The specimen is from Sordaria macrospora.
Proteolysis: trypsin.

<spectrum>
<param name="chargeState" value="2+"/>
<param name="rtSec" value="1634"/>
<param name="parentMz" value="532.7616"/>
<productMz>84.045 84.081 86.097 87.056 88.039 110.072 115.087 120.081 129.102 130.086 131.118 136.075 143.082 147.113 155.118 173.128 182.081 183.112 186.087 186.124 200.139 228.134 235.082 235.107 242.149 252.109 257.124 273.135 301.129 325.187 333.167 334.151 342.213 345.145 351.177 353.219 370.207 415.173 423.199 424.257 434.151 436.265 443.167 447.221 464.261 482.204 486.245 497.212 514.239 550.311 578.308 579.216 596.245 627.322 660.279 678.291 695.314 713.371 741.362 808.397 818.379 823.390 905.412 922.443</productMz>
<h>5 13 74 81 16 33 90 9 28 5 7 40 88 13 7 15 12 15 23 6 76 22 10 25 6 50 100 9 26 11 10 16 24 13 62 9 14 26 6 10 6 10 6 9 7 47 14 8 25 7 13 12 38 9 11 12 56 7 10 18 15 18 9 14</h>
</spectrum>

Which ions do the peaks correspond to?
y1 (182.081); y2 (345.145); y3 (482.204); y4 (596.245); y5 (695.314); y6 (808.397); y7 (922.443); b2 (143.082); b3 (257.124); b4 (370.207); y4-NH3 (579.216); y5-NH3 (678.291); y7-NH3 (905.412); a2 (115.087); a4 (342.213); int. AN (186.087); int. NI-CO (200.139); int. NI (228.134); int. NH (252.109); int. HY-CO (273.135); int. HY (301.129); int. VNH (351.177); int. NHY (415.173); int. IVNH (464.261); int. VNHY (514.239); imm L/I (86.097); imm N (87.056); imm H (110.072); imm Y (136.075)

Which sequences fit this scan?
AANIVNHYY [confident]

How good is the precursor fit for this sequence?
Error 0.0 ppm vs. calculated m/z 532.7616.